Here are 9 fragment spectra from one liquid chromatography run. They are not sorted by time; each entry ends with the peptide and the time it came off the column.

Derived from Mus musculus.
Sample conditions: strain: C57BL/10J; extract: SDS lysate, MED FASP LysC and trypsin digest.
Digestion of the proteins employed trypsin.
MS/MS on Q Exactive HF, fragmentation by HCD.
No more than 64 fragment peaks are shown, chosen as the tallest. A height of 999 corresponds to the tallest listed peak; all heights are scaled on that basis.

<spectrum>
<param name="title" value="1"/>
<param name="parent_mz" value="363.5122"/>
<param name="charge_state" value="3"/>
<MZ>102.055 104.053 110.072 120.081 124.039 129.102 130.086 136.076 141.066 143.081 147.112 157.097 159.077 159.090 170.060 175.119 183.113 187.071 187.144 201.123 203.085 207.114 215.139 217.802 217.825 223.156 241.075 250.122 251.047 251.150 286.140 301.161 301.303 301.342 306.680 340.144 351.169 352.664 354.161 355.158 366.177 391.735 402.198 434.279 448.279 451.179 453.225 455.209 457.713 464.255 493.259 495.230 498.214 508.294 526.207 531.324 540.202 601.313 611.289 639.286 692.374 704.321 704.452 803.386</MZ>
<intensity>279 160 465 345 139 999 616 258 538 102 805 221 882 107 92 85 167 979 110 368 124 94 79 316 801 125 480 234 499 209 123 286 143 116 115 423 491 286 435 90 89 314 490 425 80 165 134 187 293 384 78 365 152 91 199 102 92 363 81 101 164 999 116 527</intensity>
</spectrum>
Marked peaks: y1+ at 147.112, y2+ at 250.122, y3+ at 351.169, y4+ at 464.255, y5+ at 601.313, y5++ at 301.161, y6+ at 704.321, y6++ at 352.664, y7+ at 803.386, y7++ at 402.198, y9++ at 495.230, b2+ at 157.097, b3+ at 286.140, y1-NH3+ at 130.086, y8-H2O++ at 457.713, a2+ at 129.102, int(GE-CO) at 159.077, int(GE) at 187.071, int(IT-CO) at 187.144, int(VC) at 203.085, int(IT) at 215.139, int(HI-CO) at 223.156, int(CH) at 241.075, int(HI) at 251.150, int(VCH) at 340.144, int(CHI) at 354.161, int(VCHI) at 453.225, int(CHIT) at 455.209, Imm-E at 102.055, Imm-H at 110.072
Peptide candidates:
- VGEVCHITCK (confidence 99%)
Recorded at 34.5 min

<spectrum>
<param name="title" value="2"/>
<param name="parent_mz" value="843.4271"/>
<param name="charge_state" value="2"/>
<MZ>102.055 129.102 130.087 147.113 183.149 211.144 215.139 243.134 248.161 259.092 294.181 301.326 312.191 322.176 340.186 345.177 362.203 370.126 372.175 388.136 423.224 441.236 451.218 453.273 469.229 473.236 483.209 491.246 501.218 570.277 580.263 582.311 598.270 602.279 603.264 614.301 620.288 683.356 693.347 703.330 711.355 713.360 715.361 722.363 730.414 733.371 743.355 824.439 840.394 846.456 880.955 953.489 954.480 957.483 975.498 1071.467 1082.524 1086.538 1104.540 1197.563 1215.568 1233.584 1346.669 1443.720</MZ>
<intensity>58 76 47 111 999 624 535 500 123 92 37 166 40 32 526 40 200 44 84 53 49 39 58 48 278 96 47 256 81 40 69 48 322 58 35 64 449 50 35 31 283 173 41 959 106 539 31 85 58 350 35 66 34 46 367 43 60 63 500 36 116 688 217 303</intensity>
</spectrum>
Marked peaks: y1+ at 147.113, y2+ at 248.161, y3+ at 362.203, y4+ at 491.246, y5+ at 620.288, y6+ at 733.371, y7+ at 846.456, y8+ at 975.498, y9+ at 1104.540, y10+ at 1233.584, y11+ at 1346.669, y12+ at 1443.720, y12++ at 722.363, b2+ at 243.134, b3+ at 340.186, b4+ at 453.273, b5+ at 582.311, b6+ at 711.355, b7+ at 840.394, b8+ at 953.489, y1-H2O+ at 129.102, y1-NH3+ at 130.087, y3-NH3+ at 345.177, y4-H2O+ at 473.236, y5-H2O+ at 602.279, y5-NH3+ at 603.264, y6-H2O+ at 715.361, y8-H2O+ at 957.483, y9-H2O+ at 1086.538, y10-H2O+ at 1215.568, y12-H2O++ at 713.360, b3-H2O+ at 322.176, b6-H2O+ at 693.347, a2+ at 215.139, a3+ at 312.191, a6+ at 683.356, int(PL-CO) at 183.149, int(PL) at 211.144, int(EE) at 259.092, int(EEE-H2O) at 370.126, int(LEE) at 372.175, int(EEE) at 388.136, int(EPLE) at 469.229, int(LEEE) at 501.218, int(PLEEE) at 598.270, Imm-E at 102.055
Peptide candidates:
- LEPLEEEIIEENTK (confidence 99%)
Recorded at 81.4 min

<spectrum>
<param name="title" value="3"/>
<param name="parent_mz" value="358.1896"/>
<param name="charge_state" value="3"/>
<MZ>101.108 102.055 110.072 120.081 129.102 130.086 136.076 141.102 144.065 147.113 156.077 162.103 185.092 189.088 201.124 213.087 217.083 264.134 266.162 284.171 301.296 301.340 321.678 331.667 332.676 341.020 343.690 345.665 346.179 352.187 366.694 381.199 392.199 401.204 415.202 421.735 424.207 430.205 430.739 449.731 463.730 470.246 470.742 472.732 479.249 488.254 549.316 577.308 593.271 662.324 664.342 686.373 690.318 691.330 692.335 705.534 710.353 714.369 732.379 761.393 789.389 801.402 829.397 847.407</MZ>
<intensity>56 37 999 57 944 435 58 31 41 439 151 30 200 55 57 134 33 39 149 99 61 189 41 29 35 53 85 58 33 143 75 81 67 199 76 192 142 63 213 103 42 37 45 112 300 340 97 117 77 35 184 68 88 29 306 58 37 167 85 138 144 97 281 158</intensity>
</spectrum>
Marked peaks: y1+ at 147.113, y2+ at 284.171, y7++ at 430.739, y8++ at 488.254, b2+ at 213.087, b5++ at 264.134, b6+ at 690.318, b6++ at 345.665, b7+ at 789.389, b8++ at 463.730, y1-H2O+ at 129.102, y1-NH3+ at 130.086, y2-H2O+ at 266.162, y7-H2O++ at 421.735, y8-H2O++ at 479.249, a2+ at 185.092, a6+ at 662.324, a7+ at 761.393, precursor-H2O+++ at 352.187, int(DT-CO) at 189.088, int(DT) at 217.083, int(DTGR) at 430.205, Imm-K at 101.108, Imm-H at 110.072, Imm-Y at 136.076
Peptide candidates:
- PDTGRYVHK (confidence 99%)
Recorded at 31.3 min

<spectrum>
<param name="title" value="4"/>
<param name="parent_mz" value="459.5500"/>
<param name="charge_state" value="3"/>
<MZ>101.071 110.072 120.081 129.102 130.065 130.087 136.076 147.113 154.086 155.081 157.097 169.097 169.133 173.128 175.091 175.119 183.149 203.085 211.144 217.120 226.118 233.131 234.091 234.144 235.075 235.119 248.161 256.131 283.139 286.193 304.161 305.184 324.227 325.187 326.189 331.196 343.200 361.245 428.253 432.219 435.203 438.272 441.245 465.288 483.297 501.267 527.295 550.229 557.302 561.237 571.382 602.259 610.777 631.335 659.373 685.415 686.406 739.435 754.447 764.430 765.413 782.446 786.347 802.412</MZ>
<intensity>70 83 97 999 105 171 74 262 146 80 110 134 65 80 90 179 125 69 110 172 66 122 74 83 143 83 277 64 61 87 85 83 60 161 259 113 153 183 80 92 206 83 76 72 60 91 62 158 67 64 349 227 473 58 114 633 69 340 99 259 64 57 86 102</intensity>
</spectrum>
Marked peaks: y1+ at 175.119, y2+ at 304.161, y3+ at 435.203, y4+ at 550.229, y8++ at 561.237, y9++ at 610.777, b2+ at 157.097, b5+ at 527.295, y9-NH3++ at 602.259, a2+ at 129.102
Peptide candidates:
- GVVRDWNDMER (confidence 99%)
Recorded at 43.8 min

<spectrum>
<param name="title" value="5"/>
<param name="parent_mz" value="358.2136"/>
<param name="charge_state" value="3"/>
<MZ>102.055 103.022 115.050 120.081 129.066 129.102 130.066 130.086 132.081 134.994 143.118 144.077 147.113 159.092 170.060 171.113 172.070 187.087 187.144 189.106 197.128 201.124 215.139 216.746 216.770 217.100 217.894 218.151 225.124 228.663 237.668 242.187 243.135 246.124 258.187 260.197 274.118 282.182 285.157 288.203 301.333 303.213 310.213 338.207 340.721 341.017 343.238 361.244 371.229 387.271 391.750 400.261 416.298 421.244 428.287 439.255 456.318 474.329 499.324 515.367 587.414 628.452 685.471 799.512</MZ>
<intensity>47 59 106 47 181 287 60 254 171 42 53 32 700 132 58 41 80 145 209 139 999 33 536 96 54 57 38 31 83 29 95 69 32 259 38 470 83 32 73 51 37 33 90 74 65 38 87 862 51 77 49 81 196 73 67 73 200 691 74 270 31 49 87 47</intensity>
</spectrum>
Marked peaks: y1+ at 147.113, y2+ at 303.213, y3+ at 416.298, y4+ at 515.367, y4++ at 258.187, y5+ at 628.452, y6+ at 685.471, y6++ at 343.238, y7+ at 799.512, y7++ at 400.261, b2+ at 274.118, y1-H2O+ at 129.102, y1-NH3+ at 130.086, y7-NH3++ at 391.750, a2+ at 246.124, int(NGL) at 285.157, Imm-W at 159.092
Peptide candidates:
- SWNGLVLRK (confidence 99%)
Recorded at 52.1 min

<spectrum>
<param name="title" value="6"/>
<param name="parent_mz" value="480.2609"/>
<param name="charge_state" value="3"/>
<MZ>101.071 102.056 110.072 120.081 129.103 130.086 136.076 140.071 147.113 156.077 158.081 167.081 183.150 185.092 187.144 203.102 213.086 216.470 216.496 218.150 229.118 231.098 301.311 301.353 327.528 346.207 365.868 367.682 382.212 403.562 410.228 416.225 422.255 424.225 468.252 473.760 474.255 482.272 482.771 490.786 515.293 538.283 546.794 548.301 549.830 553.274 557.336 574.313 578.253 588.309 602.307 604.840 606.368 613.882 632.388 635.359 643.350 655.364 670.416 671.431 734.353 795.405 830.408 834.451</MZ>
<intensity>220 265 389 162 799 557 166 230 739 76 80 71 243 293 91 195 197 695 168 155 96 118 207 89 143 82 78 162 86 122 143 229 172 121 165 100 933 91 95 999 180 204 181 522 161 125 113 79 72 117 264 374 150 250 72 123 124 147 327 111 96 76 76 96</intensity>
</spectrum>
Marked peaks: y1+ at 147.113, y2+ at 218.150, y3+ at 346.207, y5+ at 574.313, y7++ at 422.255, y8++ at 490.786, y9++ at 548.301, y9+++ at 365.868, y10++ at 604.840, y10+++ at 403.562, y11++ at 655.364, b2+ at 231.098, y1-H2O+ at 129.103, y1-NH3+ at 130.086, y8-NH3++ at 482.272, b2-H2O+ at 213.086, b5-H2O+ at 578.253, b6-H2O+ at 734.353, b6-H2O++ at 367.682, b7-H2O++ at 424.225, b8-H2O++ at 473.760, b9-H2O++ at 538.283, b10-H2O++ at 602.307, a1+ at 102.056, a2+ at 203.102, precursor-H2O+++ at 474.255, int(LN(+0.98)) at 229.118, Imm-Q at 101.071, Imm-H at 110.072, y8-NH3++ isotope at 482.771
Peptide candidates:
- ETLN(+0.98)HRIVEQAK (confidence 99%)
Recorded at 31.3 min

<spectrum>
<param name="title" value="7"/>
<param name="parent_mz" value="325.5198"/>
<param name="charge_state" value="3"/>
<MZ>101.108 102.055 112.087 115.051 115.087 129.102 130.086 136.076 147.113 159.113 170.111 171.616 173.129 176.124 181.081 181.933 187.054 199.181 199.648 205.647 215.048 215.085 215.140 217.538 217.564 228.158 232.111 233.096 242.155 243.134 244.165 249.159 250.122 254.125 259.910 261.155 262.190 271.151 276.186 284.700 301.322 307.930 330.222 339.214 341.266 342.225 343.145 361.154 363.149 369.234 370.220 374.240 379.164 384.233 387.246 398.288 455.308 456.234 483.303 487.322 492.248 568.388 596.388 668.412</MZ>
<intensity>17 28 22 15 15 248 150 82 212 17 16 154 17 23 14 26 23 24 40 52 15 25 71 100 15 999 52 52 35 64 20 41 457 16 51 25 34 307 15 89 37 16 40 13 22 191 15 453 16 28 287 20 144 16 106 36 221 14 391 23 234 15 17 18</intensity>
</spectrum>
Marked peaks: y1+ at 147.113, y2+ at 250.122, y3+ at 379.164, y4+ at 492.248, b2+ at 115.051, b3+ at 271.151, b4+ at 370.220, b5+ at 483.303, b5++ at 242.155, b6+ at 596.388, y1-H2O+ at 129.102, y1-NH3+ at 130.086, y2-H2O+ at 232.111, y2-NH3+ at 233.096, y3-H2O+ at 361.154, y3-H2O++ at 181.081, b3-NH3+ at 254.125, a4+ at 342.225, a5+ at 455.308, a6+ at 568.388, int(IE-CO) at 215.140, int(IE) at 243.134, Imm-K at 101.108, Imm-E at 102.055, Imm-R-NH3 at 112.087
Peptide candidates:
- GGRVIIECK (confidence 99%)
Recorded at 28.5 min

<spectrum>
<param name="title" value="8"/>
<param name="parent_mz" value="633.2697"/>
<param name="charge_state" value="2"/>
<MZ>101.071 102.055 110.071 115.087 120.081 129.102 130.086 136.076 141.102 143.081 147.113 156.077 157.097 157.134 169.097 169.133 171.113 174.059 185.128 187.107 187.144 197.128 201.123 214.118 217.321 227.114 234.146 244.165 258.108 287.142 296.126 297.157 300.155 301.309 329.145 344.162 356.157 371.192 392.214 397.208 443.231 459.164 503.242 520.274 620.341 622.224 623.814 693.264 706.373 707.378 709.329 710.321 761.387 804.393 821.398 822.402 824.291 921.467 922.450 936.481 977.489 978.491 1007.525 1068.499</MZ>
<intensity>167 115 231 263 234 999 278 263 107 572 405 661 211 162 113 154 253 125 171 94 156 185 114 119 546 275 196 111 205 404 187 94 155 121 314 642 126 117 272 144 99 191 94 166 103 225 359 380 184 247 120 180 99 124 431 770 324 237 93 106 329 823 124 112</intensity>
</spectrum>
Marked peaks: y1+ at 156.077, y2+ at 227.114, y3+ at 356.157, y4+ at 459.164, y5+ at 622.224, y6+ at 693.264, b2+ at 143.081, b3+ at 214.118, b4+ at 329.145, a2+ at 115.087, int(AAD) at 258.108, int(ADL) at 300.155, int(AADL) at 371.192, Imm-E at 102.055, Imm-H at 110.071, Imm-Y at 136.076
Peptide candidates:
- AAADLMAYCEAH (confidence 99%)
Recorded at 75.3 min

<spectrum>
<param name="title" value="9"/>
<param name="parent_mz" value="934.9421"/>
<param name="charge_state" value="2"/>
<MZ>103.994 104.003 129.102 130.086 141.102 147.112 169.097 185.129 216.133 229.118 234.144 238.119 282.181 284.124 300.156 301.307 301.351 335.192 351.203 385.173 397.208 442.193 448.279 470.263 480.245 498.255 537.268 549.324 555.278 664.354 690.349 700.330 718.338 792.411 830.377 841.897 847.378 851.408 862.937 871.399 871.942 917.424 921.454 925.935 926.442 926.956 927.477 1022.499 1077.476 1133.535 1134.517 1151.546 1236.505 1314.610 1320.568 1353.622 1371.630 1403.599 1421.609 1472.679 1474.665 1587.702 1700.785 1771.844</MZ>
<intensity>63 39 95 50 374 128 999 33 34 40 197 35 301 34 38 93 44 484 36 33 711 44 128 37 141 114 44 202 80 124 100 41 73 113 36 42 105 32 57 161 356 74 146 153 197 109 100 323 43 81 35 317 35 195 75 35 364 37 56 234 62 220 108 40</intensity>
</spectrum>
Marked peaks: y1+ at 147.112, y2+ at 234.144, y3+ at 335.192, y4+ at 448.279, y5+ at 549.324, y6+ at 664.354, y7+ at 792.411, y8+ at 921.454, y9+ at 1022.499, y10+ at 1151.546, y11+ at 1314.610, y12+ at 1371.630, y13+ at 1472.679, y14+ at 1587.702, y15+ at 1700.785, y16+ at 1771.844, b2+ at 169.097, b3+ at 282.181, b4+ at 397.208, b5+ at 498.255, b6+ at 555.278, b7+ at 718.338, b8+ at 847.378, b10+ at 1077.476, b12+ at 1320.568, b13+ at 1421.609, y1-H2O+ at 129.102, y1-NH3+ at 130.086, y2-H2O+ at 216.133, y10-H2O+ at 1133.535, y10-NH3+ at 1134.517, y12-H2O+ at 1353.622, y15-H2O++ at 841.897, b5-H2O+ at 480.245, b6-H2O+ at 537.268, b7-H2O+ at 700.330, b13-H2O+ at 1403.599, a2+ at 141.102, a5+ at 470.263, a7+ at 690.349, precursor-H2O++ at 925.935, int(AL) at 185.129, int(LD) at 229.118, int(ALD) at 300.156, precursor-H2O++ isotope at 926.442
Peptide candidates:
- PALDTGYETEQDTITSK (confidence 99%)
Recorded at 55.6 min